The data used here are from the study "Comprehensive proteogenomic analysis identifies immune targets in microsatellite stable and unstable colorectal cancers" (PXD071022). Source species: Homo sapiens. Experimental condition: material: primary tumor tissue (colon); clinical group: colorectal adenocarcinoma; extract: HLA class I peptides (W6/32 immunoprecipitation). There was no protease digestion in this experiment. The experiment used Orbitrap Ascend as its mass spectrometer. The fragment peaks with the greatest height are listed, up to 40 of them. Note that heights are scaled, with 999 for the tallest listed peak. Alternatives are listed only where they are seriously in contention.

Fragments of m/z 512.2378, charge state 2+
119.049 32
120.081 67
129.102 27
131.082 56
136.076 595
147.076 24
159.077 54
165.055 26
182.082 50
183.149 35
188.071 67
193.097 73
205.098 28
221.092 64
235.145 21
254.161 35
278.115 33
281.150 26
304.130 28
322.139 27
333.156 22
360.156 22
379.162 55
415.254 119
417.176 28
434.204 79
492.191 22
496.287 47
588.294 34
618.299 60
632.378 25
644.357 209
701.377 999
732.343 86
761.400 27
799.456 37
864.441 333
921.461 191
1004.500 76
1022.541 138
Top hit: GSFNAERGW
Match confidence: probable
Mods: none
Formula: C45H62N14O14
Monoisotopic mass: 1022.4570 Da
Share of listed intensity explained: 6%
Bonds covered: 3 of 8
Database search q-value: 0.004
Protein match: Solute carrier family 38 member 6 (SLC38A6, Q8IZM9)
Location: 6-14
Taxon: Homo sapiens
Observed mass: 1022.461 Da
Order not fixed by the main ion series: G1-F3, A5-G8
Annotation:
m/z 205.10: y1+
m/z 618.30: y5+
m/z 732.34: y6+
m/z 120.08: immonium F